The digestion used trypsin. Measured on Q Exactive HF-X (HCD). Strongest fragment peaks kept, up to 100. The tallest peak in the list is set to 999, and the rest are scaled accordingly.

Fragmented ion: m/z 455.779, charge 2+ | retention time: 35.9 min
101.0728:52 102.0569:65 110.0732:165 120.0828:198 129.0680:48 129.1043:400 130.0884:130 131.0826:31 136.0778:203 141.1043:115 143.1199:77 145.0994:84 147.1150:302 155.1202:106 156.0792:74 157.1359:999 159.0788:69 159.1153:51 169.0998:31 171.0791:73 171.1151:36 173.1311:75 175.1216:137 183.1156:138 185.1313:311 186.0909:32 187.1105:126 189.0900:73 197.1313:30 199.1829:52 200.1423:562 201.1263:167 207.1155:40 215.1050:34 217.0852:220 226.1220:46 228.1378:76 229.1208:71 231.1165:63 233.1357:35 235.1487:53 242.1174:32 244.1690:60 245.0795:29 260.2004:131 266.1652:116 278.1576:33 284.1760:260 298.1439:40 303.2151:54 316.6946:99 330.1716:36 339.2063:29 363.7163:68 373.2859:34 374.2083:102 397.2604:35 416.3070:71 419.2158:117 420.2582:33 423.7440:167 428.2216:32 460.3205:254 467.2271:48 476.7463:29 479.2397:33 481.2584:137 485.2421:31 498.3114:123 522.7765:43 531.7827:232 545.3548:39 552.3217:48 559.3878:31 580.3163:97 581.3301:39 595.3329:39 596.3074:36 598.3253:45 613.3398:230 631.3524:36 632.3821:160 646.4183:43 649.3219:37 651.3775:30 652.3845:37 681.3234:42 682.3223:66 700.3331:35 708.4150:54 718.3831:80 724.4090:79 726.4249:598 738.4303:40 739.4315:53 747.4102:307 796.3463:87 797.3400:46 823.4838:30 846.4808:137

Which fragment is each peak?
147.1150 → y1 +K
284.1760 → y2 +H
397.2604 → y3 +I
498.3114 → y4 +T
613.3398 → y5 +D
726.4249 → y6 +L
363.7163 → y6++
420.2582 → y7++ +I
185.1313 → b2 +AI
129.1043 → y1-H2O
130.0884 → y1-NH3
266.1652 → y2-H2O
595.3329 → y5-H2O
596.3074 → y5-NH3
708.4150 → y6-H2O
157.1359 → a2
330.1716 → int LDT
110.0732 → imm H

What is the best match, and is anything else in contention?
AILDTIHK (very strong)

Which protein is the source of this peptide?
GDSL family lipase (CNY62_10920, A0A1D2LG77, Brochothrix thermosphacta), residues 148 to 155; number of other genes with the same peptide: 1.

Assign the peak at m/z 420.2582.
Assignment for m/z 420.2582: y7++, i.e. the last 7 residues (ILDTIHK), charge 2+.